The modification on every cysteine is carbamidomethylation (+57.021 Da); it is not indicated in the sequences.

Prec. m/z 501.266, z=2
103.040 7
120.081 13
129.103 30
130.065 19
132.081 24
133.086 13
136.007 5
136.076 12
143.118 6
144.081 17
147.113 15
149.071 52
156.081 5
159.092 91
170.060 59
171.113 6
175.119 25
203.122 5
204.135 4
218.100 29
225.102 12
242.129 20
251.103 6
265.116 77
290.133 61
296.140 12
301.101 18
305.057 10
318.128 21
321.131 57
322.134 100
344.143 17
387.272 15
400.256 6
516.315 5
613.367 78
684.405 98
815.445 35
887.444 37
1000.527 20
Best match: WMAPEVIR (about even) or WMAPEVLR (about even)
Annotation (top candidate):
103.040 7 n/a
120.081 13 n/a
129.103 30 n/a
130.065 19 n/a
132.081 24 n/a
133.086 13 n/a
136.007 5 n/a
136.076 12 n/a
143.118 6 n/a
144.081 17 n/a
147.113 15 n/a
149.071 52 n/a
156.081 5 n/a
159.092 91 imm(W)
170.060 59 n/a
171.113 6 n/a
175.119 25 y1
203.122 5 n/a
204.135 4 n/a
218.100 29 n/a
225.102 12 n/a
242.129 20 n/a
251.103 6 n/a
265.116 77 n/a
290.133 61 a2
296.140 12 n/a
301.101 18 n/a
305.057 10 n/a
318.128 21 b2
321.131 57 n/a
322.134 100 n/a
344.143 17 n/a
387.272 15 y3
400.256 6 n/a
516.315 5 y4
613.367 78 y5
684.405 98 y6
815.445 35 y7
887.444 37 n/a
1000.527 20 n/a

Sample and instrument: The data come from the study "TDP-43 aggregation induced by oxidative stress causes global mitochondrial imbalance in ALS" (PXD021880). This one is from Mus musculus. Digestion was done with trypsin. Spectrometer: Q Exactive HF. Charge deconvolution was applied to those fragments whose charge was readable.